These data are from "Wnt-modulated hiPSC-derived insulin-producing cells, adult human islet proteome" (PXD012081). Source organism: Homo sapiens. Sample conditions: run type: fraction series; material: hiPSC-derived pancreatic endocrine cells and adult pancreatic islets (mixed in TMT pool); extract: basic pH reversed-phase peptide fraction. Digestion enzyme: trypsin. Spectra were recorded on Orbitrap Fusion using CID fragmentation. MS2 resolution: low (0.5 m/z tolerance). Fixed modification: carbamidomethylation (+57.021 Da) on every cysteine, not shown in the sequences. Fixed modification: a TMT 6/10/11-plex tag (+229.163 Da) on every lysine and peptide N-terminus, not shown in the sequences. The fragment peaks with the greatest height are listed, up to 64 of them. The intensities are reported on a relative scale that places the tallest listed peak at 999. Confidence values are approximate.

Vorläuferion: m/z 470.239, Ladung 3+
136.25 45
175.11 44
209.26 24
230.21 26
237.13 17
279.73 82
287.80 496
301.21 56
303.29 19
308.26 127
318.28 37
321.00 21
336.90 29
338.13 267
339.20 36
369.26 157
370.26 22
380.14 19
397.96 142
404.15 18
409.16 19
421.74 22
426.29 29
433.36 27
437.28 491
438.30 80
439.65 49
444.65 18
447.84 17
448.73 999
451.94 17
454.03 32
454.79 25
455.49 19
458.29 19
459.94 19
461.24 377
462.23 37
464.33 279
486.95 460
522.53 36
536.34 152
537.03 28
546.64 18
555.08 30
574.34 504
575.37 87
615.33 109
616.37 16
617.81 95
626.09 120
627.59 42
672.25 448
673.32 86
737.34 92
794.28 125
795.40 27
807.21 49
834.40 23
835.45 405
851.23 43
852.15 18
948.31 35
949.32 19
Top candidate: ACPGGYHVYR, confident
Modifications: only the fixed ones; Chemical formula: C60[13C]4H94N17[15N]O16S; Theoretical neutral mass: 1407.6920 Da; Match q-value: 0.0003; Taxon: Homo sapiens; Measured neutral mass: 1407.695 Da; Residues the ladder does not order: none
Ions assigned:
175.11	y1
279.73	b3^2
287.80	y4^2
301.21	b1
308.26	b4^2
336.90	b5^2
338.13	y2
369.26	y5^2
397.96	y6^2
426.29	y7^2
437.28	y3
438.30	y3 iso1
461.24	b2
462.23	b2 iso1
464.33	parent-H2O^3
486.95	b7^2
536.34	b8^2
574.34	y4
575.37	y4 iso1
615.33	b4
616.37	b4 iso1
617.81	b9^2
672.25	b5
673.32	b5 iso1
737.34	y5
794.28	y6
795.40	y6 iso1
834.40	y7-NH3
835.45	b6